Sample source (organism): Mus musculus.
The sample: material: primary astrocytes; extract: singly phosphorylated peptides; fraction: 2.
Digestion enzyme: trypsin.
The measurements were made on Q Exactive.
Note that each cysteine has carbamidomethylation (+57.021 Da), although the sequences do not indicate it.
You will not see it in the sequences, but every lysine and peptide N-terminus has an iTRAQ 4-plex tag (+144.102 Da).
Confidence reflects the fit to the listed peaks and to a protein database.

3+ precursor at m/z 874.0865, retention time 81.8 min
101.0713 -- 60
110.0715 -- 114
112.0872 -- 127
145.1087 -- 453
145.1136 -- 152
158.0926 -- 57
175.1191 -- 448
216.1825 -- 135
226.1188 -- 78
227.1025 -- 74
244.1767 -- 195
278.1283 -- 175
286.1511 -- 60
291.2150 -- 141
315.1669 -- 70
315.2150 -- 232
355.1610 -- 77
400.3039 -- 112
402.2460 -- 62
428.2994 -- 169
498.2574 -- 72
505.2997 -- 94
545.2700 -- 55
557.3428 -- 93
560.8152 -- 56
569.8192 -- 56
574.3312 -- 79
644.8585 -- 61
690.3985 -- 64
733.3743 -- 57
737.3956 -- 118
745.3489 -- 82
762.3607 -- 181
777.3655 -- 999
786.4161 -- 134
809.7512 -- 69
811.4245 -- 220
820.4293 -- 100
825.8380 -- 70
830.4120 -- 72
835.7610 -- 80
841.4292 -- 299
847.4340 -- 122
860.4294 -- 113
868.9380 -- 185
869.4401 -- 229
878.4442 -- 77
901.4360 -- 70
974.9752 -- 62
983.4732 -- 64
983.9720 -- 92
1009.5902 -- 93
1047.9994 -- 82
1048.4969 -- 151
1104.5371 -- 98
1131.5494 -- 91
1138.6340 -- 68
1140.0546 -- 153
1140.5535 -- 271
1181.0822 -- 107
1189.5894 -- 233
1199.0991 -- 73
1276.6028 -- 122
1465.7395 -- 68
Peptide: VALENDDRS(ph)EEEKYTAVQR (prob. 99%)
Modifications: phosphorylation on S9; Elemental formula: C101[13C]6H175N30[15N]2O42P; Explained intensity: 57%; Cleavages seen: 12 of 18; Source protein: Ataxin-2 (Atxn2, O70305); Protein positions: 427-445; Taxon: Mus musculus; Observed mass: 2619.238 Da; Stretches of unproven order: N5-D6, R8-E11, T15-A16, V17-Q18
Peak annotations: 101.0713 is Imm-Q; 112.0872 is Imm-R-17; 145.1087 is intact tag; 158.0926 is y1-17; 175.1191 is y1; 216.1825 is a1; 244.1767 is b1; 286.1511 is y2-17; 315.2150 is b2; 400.3039 is a3; 402.2460 is y3; 428.2994 is b3; 505.2997 is y7^2+; 557.3428 is b4; 560.8152 is y8-18^2+; 569.8192 is y8^2+; 574.3312 is y5; 733.3743 is y11-98^2+; 737.3956 is y6; 786.4161 is b6; 811.4245 is y12-98^2+; 841.4292 is precursor-98^3+; 868.9380 is y13-98^2+; 869.4401 is y13-98^2+ M+1; 901.4360 is b7; 974.9752 is b14-98^2+; 983.4732 is y15-98^2+; 983.9720 is y15-98^2+ M+1; 1009.5902 is y7; 1047.9994 is y16-98^2+; 1048.4969 is y16-98^2+ M+1; 1104.5371 is y17-98^2+; 1138.6340 is y8; 1140.0546 is y18-98^2+; 1140.5535 is y18-98^2+ M+1; 1465.7395 is y11-98